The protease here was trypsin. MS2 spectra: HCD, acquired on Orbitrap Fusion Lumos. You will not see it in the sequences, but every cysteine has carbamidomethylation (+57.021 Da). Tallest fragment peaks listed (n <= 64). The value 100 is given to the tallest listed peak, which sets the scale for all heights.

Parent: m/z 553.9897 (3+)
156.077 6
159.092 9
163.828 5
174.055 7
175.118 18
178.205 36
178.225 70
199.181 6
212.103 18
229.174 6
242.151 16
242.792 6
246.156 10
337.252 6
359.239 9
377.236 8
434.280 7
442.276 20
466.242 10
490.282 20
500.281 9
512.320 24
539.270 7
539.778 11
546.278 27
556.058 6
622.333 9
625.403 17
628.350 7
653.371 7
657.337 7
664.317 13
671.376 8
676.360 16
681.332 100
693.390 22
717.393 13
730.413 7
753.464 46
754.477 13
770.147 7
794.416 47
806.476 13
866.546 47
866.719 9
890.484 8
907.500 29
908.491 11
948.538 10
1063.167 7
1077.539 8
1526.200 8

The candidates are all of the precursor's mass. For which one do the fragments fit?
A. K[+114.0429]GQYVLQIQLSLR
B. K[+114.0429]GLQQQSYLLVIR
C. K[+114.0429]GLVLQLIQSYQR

K[+114.0429]GLVLQLIQSYQR (C).

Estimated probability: 99%
Labelled peaks:
681.332: y5+
866.546: b7+
794.416: y6+
753.464: b6+
907.500: y7+
512.320: b4+
175.118: y1+
625.403: b5+
242.151: internal LQ
466.242: y3+
377.236: b6++